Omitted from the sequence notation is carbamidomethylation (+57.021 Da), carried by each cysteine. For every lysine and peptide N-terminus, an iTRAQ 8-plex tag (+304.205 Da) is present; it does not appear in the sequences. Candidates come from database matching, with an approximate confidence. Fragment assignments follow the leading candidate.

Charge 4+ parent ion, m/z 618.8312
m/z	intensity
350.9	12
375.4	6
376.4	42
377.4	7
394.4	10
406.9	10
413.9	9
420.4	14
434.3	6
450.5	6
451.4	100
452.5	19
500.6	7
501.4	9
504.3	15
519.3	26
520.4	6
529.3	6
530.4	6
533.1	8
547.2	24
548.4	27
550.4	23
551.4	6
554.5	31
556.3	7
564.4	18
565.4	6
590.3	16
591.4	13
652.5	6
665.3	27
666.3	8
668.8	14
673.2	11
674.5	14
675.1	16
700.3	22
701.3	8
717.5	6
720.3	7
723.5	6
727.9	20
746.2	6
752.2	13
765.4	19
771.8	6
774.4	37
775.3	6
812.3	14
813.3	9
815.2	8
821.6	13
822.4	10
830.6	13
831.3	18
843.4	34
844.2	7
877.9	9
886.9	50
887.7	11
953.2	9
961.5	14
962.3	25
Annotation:
376.4: b1+
377.4: b1+ iso1
406.9: y4++
451.4: y1+
452.5: y1+ iso1
529.3: b10-H2O++
550.4: y2+
551.4: y2+ iso1
652.5: b12++
665.3: y3+
666.3: y3+ iso1
700.3: b5+
701.3: b5+ iso1
727.9: y10++
774.4: b14++
812.3: y4+
813.3: y4+ iso1
815.2: y12++
843.4: y13++
886.9: y14++
962.3: b17++
Shortlist:
- APGAVSGSSGEVDELFDVK - 99%
Theoretical neutral mass: 2471.3005 Da
Bond coverage: 11 of 18
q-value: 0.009
Observed mass: 2471.296 Da
Order not fixed by the main ion series: P2-V5, G10-V12, D13-E14

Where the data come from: Sample origin: Rattus rattus. Recorded for this sample: material: INS-1E insulinoma cells; strain: INS-1E. The protease used was trypsin. Fragment spectra were generated by CID and measured on LTQ Orbitrap Velos. The fragment scans are low resolution (about ±0.5 m/z).